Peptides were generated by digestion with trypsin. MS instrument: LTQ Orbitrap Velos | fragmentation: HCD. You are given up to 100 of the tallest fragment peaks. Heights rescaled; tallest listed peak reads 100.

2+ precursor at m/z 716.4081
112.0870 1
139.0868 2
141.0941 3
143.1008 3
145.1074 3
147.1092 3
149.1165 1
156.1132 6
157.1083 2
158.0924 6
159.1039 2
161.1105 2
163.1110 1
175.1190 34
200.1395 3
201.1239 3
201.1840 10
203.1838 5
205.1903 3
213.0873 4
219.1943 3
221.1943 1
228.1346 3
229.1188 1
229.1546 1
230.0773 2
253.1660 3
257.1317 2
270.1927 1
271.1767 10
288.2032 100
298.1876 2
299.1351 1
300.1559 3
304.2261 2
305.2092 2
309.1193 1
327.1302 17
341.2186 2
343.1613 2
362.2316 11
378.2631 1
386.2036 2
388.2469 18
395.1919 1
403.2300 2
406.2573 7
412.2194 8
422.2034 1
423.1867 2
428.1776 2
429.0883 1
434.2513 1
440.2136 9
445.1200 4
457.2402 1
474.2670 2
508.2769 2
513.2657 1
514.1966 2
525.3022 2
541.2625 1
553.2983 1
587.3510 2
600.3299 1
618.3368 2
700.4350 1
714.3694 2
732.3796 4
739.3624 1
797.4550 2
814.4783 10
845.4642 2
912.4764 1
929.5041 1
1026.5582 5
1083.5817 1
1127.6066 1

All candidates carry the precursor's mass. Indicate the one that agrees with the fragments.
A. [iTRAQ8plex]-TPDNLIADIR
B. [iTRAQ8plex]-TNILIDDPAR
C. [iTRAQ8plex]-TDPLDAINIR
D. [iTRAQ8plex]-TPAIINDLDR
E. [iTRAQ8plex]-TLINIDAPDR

The answer is A.

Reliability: confident, 99%
Assigned peaks:
ion	m/z
R-NH3 immonium	112.09
y1-H2O	157.11
y1-NH3	158.09
y1	175.12
int. NL-CO	200.14
int. DI-CO	201.12
int. PD	213.09
int. NL	228.13
int. DI	229.12
int. DN	230.08
y2-H2O	270.19
y2-NH3	271.18
y2	288.20
int. IAD	300.16
intact tag	305.21
int. PDN	327.13
int. NLI	341.22
int. DNL	343.16
a1	378.26
y3-NH3	386.20
y3	403.23
b1	406.26
int. PDNL	440.21
y4-NH3	457.24
y4	474.27
int. PDNLI	553.30
y5	587.35
b3-H2O	600.33
b3	618.34
y6	700.44
b4-H2O	714.37
b4	732.38
y7-NH3	797.46
y7	814.48
b5	845.46
y8-NH3	912.48
y8	929.50
y9	1026.56